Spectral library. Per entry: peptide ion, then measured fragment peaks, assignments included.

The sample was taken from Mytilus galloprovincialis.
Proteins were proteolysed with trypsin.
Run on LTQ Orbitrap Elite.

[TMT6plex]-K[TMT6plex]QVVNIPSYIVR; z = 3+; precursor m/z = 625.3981
136.077 194 Imm-Y
175.120 270 y1
185.093 96
186.154 48
188.161 55
200.141 54
230.172 574 tag ion
248.182 109
253.243 585
253.256 999
255.250 650
255.262 563
257.162 65 y2-NH3
257.257 567
259.264 535
259.276 411
261.270 730
274.189 64 y2
315.180 42
330.146 105 internal PSY-H2O
348.158 181 internal PSY
349.245 44 b2-H2O++
376.279 90
377.241 72
429.304 47
433.246 65
461.241 99 internal IPSY
491.284 96
559.435 110 a1
562.358 57
587.430 197 b1
590.351 44
637.371 121 y5
660.430 115
687.495 233 a2
715.491 387 b2
717.396 60 y6-NH3
734.424 528 y6
759.499 50
761.418 43
786.558 451 a3
814.558 315 b3
847.509 66 y7
870.546 53
873.549 69
885.633 133 a4
913.630 266 b4
961.553 201 y8
999.658 83
1027.672 771 b5
1060.621 163 y9
1092.652 65
1094.656 171
1112.754 85
1121.734 46
1140.735 259
1249.775 299
1287.748 91 y11
1306.819 44
1324.839 101 b8
1557.920 140
1565.930 70
1717.052 205
1720.060 94
Conf.: 99%

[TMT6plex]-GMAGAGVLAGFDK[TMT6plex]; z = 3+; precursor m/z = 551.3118
120.081 149 Imm-F
157.133 33 internal LA-CO
173.149 19
177.102 62
185.128 30 internal LA
188.159 10
230.170 226 tag ion
242.150 14 internal LAG
248.180 52
253.241 173
253.254 193
255.248 212
255.260 184
257.255 135
257.267 134
259.274 185
287.191 31 b1
309.167 12
330.269 15
376.275 256 y1
390.237 23 a2
418.231 76 b2
461.274 17 a3
473.293 10 y2-H2O
473.329 18
489.268 46 b3
491.302 209 y2
546.289 267 b4
589.333 93 a5
617.327 209 b5
630.356 13
638.370 88 y3
646.353 73 a6
649.383 11
674.348 999 b6
676.344 12
677.380 12 y4-H2O
695.391 310 y4
745.421 220 a7
766.428 159 y5
773.417 314 b7
879.507 29 y6
886.499 33 b8
1015.067 11
1291.528 11
1411.933 10
1456.417 11
1577.545 12
Conf.: 99%